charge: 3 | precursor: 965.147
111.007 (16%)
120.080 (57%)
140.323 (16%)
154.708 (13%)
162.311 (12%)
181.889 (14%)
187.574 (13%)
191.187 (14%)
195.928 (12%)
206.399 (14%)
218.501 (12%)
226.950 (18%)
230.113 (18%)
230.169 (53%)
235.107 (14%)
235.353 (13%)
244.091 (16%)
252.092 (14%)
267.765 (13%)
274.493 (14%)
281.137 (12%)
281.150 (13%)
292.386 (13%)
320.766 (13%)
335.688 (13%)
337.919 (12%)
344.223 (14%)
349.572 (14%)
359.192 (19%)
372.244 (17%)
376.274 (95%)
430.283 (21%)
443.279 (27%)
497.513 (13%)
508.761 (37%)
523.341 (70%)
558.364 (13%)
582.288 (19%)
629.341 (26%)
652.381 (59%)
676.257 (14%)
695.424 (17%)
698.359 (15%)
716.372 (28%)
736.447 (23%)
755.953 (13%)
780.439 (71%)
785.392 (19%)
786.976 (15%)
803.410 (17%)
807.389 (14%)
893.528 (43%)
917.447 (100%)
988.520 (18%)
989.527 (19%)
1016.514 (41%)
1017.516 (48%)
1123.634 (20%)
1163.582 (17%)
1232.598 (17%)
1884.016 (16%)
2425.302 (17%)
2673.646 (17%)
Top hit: [+229.1629]-AAAEGSSNVFSMFDQTQIQEFK[+229.1629] [confident, 99%]
PTMs: a TMT 6/10/11-plex tag on the N-terminus and a TMT 6/10/11-plex tag on K22
Calculated monoisotopic mass: 2892.4370 Da
Bond coverage: 13 of 21
Neutral mass: 2892.419 Da
Order not shown by the fragments: A1-A2, E4-G5, S11-Q17
Explained peaks: 120.08 Imm-F | 230.11 QT internal | 230.17 intact tag | 235.11 FS internal | 244.09 DQ internal | 372.24 b2 | 376.27 y1 | 443.28 b3 | 523.34 y2 | 629.34 b5 | 652.38 y3 | 698.36 b6-H2O | 716.37 b6 | 780.44 y4 | 785.39 b7-H2O | 803.41 b7 | 893.53 y5 | 917.45 b8 | 988.52 a9 | 989.53 a9 13C | 1016.51 b9 | 1017.52 b9 13C | 1163.58 b10 | 1232.60 b11-H2O

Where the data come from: The digestion used trypsin. Peptides were fragmented with HCD.